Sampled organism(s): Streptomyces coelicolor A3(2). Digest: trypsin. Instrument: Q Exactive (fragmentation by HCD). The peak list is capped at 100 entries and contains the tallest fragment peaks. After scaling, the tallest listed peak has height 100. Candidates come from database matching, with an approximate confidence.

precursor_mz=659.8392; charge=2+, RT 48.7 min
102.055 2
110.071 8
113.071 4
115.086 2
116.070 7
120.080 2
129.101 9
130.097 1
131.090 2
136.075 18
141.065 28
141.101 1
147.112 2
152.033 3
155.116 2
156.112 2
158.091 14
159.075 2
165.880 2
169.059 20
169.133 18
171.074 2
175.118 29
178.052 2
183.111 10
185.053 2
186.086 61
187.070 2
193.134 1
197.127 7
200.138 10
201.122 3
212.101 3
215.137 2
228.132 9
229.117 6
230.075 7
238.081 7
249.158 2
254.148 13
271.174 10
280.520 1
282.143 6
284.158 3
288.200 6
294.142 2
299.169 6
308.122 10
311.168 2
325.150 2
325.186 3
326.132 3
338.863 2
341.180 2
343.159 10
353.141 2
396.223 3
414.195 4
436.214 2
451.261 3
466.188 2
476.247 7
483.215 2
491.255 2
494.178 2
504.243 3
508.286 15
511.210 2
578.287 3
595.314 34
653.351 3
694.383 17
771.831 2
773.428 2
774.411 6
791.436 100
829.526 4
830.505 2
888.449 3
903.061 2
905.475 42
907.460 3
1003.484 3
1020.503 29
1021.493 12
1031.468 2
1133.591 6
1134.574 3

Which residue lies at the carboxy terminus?
R, arginine.

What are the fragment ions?
136.075 = Imm-Y | 158.091 = a2 | 169.059 = b2-NH3 | 169.133 = PV-CO internal | 175.118 = y1 | 186.086 = b2 | 197.127 = PV internal | 200.138 = NL-CO internal | 201.122 = LD-CO internal | 212.101 = NP internal | 228.132 = NL internal | 229.117 = LD internal | 230.075 = DN internal | 271.174 = a3 | 282.143 = b3-NH3 | 284.158 = PVS internal | 288.200 = y2 | 299.169 = b3 | 308.122 = SGY internal | 311.168 = NPV internal | 341.180 = PVSG internal | 343.159 = NLD internal | 396.223 = y7 2+ | 414.195 = b4 | 451.261 = y3 | 491.255 = y4-NH3 | 504.243 = PVSGY internal | 508.286 = y4 | 511.210 = b5-NH3 | 578.287 = y5-NH3 | 595.314 = y5 | 694.383 = y6 | 773.428 = y7-H2O | 774.411 = y7-NH3 | 791.436 = y7 | 888.449 = y8-NH3 | 905.475 = y8 | 1003.484 = y9-NH3 | 1020.503 = y9 | 1031.468 = b10 | 1133.591 = y10

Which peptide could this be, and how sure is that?
ANLDNPVSGYIR, 0.99

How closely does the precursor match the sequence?
m/z (calc) = 659.8411; error = -2.9 ppm.